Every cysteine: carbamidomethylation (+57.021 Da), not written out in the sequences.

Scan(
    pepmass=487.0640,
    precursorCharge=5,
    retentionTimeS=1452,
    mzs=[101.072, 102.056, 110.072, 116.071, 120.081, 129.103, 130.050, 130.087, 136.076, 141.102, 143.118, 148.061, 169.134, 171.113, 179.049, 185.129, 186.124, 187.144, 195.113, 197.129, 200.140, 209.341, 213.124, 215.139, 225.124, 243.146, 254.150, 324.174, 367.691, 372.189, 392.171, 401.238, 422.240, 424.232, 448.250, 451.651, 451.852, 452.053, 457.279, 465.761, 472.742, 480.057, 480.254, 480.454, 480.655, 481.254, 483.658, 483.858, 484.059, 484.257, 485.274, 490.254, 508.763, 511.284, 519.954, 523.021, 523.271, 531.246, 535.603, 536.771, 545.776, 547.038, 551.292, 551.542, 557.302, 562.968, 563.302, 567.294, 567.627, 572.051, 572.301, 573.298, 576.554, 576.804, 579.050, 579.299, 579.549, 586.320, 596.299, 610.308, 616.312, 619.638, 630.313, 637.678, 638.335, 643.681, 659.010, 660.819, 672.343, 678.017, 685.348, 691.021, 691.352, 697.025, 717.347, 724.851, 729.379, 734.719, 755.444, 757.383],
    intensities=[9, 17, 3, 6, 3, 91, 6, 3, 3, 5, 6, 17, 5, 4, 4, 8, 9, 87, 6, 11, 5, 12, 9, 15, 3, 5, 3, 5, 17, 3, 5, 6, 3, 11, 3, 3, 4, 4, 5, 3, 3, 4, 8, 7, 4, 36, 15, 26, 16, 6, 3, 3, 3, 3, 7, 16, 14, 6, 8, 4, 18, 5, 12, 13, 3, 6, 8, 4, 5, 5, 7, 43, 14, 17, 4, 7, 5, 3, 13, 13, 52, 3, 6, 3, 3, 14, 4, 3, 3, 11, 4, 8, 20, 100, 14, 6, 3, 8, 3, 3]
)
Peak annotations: y1 at 179.049 | y3 at 392.171 | y5++ at 324.174 | y6++ at 367.691 | y7++ at 424.232 | y8++ at 481.254 | y9++ at 545.776 | y10++ at 596.299 | y11++ at 660.819 | y12++ at 724.851 | y13+++ at 535.603 | y14+++ at 573.298 | y15+++ at 616.312 | y16+++ at 659.010 | y17+++ at 678.017 | y18+++ at 697.025 | y19+++ at 734.719 | b5 at 457.279 | y4-NH3 at 531.246 | y5-NH3 at 630.313 | y6-NH3 at 717.347 | y8-NH3++ at 472.742 | y9-H2O++ at 536.771 | b2-NH3 at 213.124 | parent-NH3^5 at 483.658 | int GGK at 243.146 | int GGKE at 372.189 | Imm-Q at 101.072 | Imm-E at 102.056 | parent-NH3^5 13C at 483.858 | parent-NH3^5 13C2 at 484.059 | parent-NH3^5 13C3 at 484.257
Peptide matches: {"KTLGGKEIRQETENISVRGRC": "confident"}
Molecular formula: C99H175N35O34S; Termini: one end was not made by the enzyme

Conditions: Organism of origin: Macrostomum lignano. Footprint, tail tissue or PNA pull-down proteins reduced (DTT), alkylated (iodoacetamide), digested with trypsin, chymotrypsin, V8, LysC or LysN, ZipTip C18 cleanup; nano-HPLC C18 column coupled to Q Exactive. The sample: strain: DV1; material: tail tissue; extract: deglycosylated. enzyme=Lys-N. Note that the data were acquired on Q Exactive with HCD fragmentation.